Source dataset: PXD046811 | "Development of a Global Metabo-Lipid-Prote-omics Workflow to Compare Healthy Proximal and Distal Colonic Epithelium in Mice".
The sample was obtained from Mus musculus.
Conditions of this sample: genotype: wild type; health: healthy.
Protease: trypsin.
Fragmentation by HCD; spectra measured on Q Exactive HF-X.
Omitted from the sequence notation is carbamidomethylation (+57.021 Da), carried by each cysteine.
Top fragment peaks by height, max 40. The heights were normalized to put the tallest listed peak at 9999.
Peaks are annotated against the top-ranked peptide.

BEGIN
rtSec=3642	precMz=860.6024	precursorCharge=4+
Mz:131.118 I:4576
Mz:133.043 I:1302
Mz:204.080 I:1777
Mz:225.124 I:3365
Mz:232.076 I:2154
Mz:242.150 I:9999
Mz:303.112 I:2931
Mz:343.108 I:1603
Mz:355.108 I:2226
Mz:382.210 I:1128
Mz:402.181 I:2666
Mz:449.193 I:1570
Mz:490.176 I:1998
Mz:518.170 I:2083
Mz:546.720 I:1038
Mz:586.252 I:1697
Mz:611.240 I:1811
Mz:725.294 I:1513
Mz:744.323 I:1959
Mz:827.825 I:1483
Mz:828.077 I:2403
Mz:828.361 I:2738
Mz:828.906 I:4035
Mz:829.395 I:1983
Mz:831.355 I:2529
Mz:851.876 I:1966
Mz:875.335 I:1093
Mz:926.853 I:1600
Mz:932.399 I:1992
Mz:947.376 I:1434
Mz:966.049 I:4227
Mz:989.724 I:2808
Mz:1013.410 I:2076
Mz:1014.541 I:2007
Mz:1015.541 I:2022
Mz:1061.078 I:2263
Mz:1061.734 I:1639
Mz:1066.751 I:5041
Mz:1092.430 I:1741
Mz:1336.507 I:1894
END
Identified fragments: y3 +NCR (449.193); y4 +H (586.252); y6 +GT (744.323); y7 +S (831.355); y8 +T (932.399); y9 +C (1092.430); y9(2+) (546.720); y10(2+) +E (611.240); y11 +D (1336.507); y12(2+) +I (725.294); y15(2+) +CQD (926.853); y24(3+) (966.049); y25(3+) +A (989.724); y26(3+) +A (1013.410); y27(3+) +C (1066.751); b2 +IQ (242.150); b3 +C (402.181); b2-17 (225.124); int. CA-28 (204.080); int. CA (232.076); int. CAA (303.112); C(cam) immonium (133.043)
Best match: IQCAAGYEQSEHNVCQDIDECTSGTHNCR, probability 99%
Chemical formula: C134H207N45O54S4; Precursor mass error: +2.5 ppm; Backbone bonds with an ion: 14 of 28; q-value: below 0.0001; Organism: Mus musculus; Precursor neutral mass: 3438.380 Da